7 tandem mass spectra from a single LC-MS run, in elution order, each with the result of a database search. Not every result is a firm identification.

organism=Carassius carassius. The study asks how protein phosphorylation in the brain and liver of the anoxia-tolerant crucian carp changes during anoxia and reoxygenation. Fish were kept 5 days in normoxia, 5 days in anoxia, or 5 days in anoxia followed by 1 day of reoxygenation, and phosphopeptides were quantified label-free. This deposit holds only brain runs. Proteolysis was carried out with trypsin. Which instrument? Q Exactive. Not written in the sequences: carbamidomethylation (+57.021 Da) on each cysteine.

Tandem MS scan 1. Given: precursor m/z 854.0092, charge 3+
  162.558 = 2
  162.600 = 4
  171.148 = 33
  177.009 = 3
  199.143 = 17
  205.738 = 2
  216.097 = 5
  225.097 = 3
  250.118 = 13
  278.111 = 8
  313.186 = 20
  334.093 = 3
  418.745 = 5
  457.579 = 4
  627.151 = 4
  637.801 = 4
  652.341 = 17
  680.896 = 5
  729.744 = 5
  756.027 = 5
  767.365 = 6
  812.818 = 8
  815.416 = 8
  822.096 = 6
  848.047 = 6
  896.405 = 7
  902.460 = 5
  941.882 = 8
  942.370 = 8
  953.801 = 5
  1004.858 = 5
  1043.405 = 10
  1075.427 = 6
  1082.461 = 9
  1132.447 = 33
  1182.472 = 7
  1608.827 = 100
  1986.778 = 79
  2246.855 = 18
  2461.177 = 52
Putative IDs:
#1 VVNYSQFNES[Phospho]DDADEDYGREK (prob. 0.90)
Peak assignments: a2 = 171.148, b2 = 199.143, internal-SQ = 216.097, internal-NY-CO = 250.118, internal-NY = 278.111, b3 = 313.186, y5 = 652.341, y6 = 767.365, y14-H3PO4++ = 812.818, y7 = 896.405, y18-H3PO4++ = 1075.427, y9 = 1082.461, y19-H3PO4++ = 1132.447, y17-H3PO4 = 1986.778

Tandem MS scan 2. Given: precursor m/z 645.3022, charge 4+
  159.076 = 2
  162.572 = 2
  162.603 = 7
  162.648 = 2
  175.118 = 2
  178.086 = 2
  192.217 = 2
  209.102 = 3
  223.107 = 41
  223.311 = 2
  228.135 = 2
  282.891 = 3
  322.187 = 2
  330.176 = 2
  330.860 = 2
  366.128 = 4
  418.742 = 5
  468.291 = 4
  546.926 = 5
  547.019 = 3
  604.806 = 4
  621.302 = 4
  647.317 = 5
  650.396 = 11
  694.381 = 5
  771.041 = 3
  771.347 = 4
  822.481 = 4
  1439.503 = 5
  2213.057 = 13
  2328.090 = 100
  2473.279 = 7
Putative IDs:
#1 SYDATTHFETTCNDIKDIYKR (prob. 0.90)
Peak assignments: y1 = 175.118, a2 = 223.107, b3 = 366.128, y7++ = 468.291, y15+++ = 647.317, y5 = 694.381, y6 = 822.481, y18 = 2213.057, y19 = 2328.090

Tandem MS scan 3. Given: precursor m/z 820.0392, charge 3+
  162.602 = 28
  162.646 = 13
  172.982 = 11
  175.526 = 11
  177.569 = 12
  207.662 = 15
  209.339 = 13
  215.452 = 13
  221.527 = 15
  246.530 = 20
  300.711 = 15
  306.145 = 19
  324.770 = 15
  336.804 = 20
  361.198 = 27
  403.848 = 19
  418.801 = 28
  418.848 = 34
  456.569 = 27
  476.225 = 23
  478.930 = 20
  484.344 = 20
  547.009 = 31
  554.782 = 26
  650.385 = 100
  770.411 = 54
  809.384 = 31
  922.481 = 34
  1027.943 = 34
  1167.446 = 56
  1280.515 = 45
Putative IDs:
#1 SHTVAAQGGINAALGNM[Oxidation]EEDDWR (prob. 0.90)
Peak assignments: y2 = 361.198, y3 = 476.225, b9 = 809.384, b10 = 922.481, y9 = 1167.446, y10 = 1280.515

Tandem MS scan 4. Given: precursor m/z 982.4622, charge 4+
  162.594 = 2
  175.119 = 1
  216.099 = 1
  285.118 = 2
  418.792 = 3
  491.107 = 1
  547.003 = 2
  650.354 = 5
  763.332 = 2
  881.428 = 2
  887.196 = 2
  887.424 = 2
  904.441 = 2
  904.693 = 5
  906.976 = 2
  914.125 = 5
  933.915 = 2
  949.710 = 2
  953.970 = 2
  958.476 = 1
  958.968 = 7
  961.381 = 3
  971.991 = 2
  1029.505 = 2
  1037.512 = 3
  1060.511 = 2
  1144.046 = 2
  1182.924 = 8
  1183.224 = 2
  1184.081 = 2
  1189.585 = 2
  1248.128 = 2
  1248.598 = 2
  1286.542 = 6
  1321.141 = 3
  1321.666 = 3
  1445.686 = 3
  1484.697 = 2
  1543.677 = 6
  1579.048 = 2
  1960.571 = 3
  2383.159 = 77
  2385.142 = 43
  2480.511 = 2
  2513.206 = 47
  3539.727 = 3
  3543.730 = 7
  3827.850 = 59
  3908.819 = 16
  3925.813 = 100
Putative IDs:
#1 SQS[Phospho]PTHTAAPEVKEPTEDELRNQIQNWQTQLDR (prob. 0.75)
#2 S[Phospho]QSPTHTAAPEVKEPTEDELRNQIQNWQTQLDR (prob. 0.05)
Peak assignments (best match): y1 = 175.119, b2 = 216.099, b3-H3PO4 = 285.118, b14-H2O++ = 763.332, y14++ = 906.976, y22+++ = 914.125, b9 = 961.381, y8 = 1060.511, y18++ = 1144.046, y19-NH3++ = 1184.081, y20-NH3++ = 1248.598, b12 = 1286.542, y21++ = 1321.141, b14-H3PO4 = 1445.686, b14 = 1543.677, y20 = 2513.206, b31-H3PO4 = 3539.727

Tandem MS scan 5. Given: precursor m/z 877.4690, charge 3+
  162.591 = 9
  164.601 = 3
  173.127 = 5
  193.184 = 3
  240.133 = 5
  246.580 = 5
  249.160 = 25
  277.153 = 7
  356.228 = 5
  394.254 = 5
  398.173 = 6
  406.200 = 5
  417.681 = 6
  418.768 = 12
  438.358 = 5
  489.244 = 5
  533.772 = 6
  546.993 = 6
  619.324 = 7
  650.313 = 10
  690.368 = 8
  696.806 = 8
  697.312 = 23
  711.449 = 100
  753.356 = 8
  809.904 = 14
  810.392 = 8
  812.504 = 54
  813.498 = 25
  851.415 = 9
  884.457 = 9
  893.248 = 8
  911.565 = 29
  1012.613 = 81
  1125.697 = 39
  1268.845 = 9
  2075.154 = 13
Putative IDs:
#1 YIEKAS[Phospho]PLHESGIITVTPAAAILR (prob. 0.70)
#2 YIEKASPLHES[Phospho]GIITVTPAAAILR (prob. 0.20)
Peak assignments (best match): internal-PAA = 240.133, a2 = 249.160, b2 = 277.153, y7++ = 356.228, b3 = 406.200, b11-H3PO4++ = 619.324, b12++ = 696.806, y7 = 711.449, b13++ = 753.356, b14++ = 809.904, y8 = 812.504, b15-H2O++ = 851.415, y9 = 911.565, y10 = 1012.613, y11 = 1125.697

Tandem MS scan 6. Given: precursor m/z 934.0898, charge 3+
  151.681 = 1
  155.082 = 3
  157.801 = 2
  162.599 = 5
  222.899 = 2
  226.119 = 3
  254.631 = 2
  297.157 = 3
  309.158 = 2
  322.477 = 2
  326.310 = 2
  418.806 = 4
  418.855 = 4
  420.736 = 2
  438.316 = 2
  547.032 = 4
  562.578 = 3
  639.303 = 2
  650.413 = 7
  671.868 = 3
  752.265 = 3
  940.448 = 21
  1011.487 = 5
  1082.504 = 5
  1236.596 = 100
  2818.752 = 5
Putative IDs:
#1 STST[Phospho]PNVHMVSTLEPGAAGLMEESFK (prob. 0.20)
#2 STSTPNVHMVS[Phospho]TLEPGAAGLMEESFK (prob. 0.10)
#3 STS[Phospho]TPNVHMVSTLEPGAAGLMEESFK (prob. 0.10)
#4 S[Phospho]TSTPNVHMVSTLEPGAAGLMEESFK (prob. 0.10)
Peak assignments (best match): internal-PG = 155.082, internal-PGA = 226.119, internal-PGAA = 297.157, y5 = 639.303, y8 = 940.448, y9 = 1011.487, y12 = 1236.596

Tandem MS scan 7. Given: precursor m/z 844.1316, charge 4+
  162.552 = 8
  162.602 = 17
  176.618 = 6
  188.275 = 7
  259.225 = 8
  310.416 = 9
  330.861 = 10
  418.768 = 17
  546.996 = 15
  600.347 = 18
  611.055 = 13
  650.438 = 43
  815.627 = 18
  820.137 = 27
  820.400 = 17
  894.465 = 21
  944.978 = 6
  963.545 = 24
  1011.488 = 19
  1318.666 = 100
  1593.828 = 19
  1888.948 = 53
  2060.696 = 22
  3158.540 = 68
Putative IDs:
#1 KMLSRDS[Phospho]S[Phospho]QEYTDSTGIDVHEFLVNTLK (prob. 0.15)
#2 KMLS[Phospho]RDSS[Phospho]QEYTDSTGIDVHEFLVNTLK (prob. 0.15)
#3 KMLS[Phospho]RDS[Phospho]SQEYTDSTGIDVHEFLVNTLK (prob. 0.15)
Peak assignments (best match): y10++ = 600.347, y16++ = 894.465, y17++ = 944.978, y8 = 963.545, y17 = 1888.948